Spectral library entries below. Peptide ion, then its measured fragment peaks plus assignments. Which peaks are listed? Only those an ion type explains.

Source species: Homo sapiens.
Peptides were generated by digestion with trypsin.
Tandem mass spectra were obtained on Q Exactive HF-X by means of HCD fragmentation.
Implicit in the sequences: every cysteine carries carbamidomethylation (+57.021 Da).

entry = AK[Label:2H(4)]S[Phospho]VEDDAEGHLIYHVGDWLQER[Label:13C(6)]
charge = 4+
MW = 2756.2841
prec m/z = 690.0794
[204.16, 0.274] "b2"
[273.19, 0.066] "b3-H3PO4"
[308.17, 0.046] "int. GHL"
[438.24, 0.103] "y3"
[551.33, 0.142] "y4"
[557.97, 0.075] "y13+++"
[563.26, 0.057] "b11-H3PO4++"
[573.30, 0.119] "y9++"
[576.97, 0.060] "y14+++"
[583.93, 0.047] "b15+++"
[612.25, 0.072] "b11++"
[643.66, 0.058] "y16+++"
[646.30, 0.059] "y10-NH3++"
[654.82, 0.073] "y10++"
[665.59, 0.164] "precursor-H3PO4++++"
[668.79, 0.061] "b12++"
[676.34, 0.076] "b13-H3PO4++"
[711.36, 0.087] "y11++"
[725.33, 0.119] "b13++"
[731.35, 0.053] "b7-H3PO4"
[737.41, 0.431] "y5"
[757.88, 0.090] "b14-H3PO4++"
[763.37, 0.068] "y19+++"
[767.91, 0.131] "y12++"
[796.38, 0.062] "y20+++"
[806.86, 0.083] "b14++"
[826.40, 0.100] "b15-H3PO4++"
[836.44, 0.070] "y13++"
[852.43, 0.161] "y6"
[864.95, 0.170] "y14++"
[875.40, 0.047] "b15++"
[909.45, 1.000] "y7"
[964.99, 0.049] "y16++"
[965.49, 0.080] "y16++ isotope"
[988.46, 0.072] "b10-H3PO4"
[1008.52, 0.423] "y8"
[1022.51, 0.101] "y17++"
[1080.01, 0.112] "y18++"
[1144.54, 0.089] "y19++"
[1145.57, 0.176] "y9"
[1308.64, 0.105] "y10"
[1421.73, 0.059] "y11"
Assignment confidence: 99%